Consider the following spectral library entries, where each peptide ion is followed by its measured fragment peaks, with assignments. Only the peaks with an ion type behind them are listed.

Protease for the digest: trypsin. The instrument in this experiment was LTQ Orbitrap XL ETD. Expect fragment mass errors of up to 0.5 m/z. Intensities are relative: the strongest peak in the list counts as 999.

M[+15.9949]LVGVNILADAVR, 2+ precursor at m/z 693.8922
233.1 ... 76 a2
261.1 ... 150 b2
345.3 ... 90 y3
360.2 ... 372 b3
361.2 ... 51 b3+i
417.2 ... 60 b4
460.2 ... 153 y4
488.3 ... 106 a5
516.3 ... 106 b5
531.3 ... 265 y5
532.4 ... 63 y5+i
563.7 ... 85 y11^2
613.3 ... 67 b6-NH3
630.4 ... 65 b6
644.4 ... 541 y6
645.4 ... 148 y6+i
743.4 ... 138 b7
744.5 ... 54 b7+i
757.6 ... 185 y7
758.5 ... 77 y7+i
856.5 ... 67 b8
871.5 ... 722 y8
872.5 ... 282 y8+i
927.6 ... 59 b9
928.6 ... 37 b9+i
970.5 ... 114 y9
971.6 ... 56 y9+i
1027.6 ... 999 y10
1028.6 ... 420 y10+i
1042.7 ... 53 b10
1126.6 ... 363 y11
1127.6 ... 215 y11+i
ID confidence: 0.99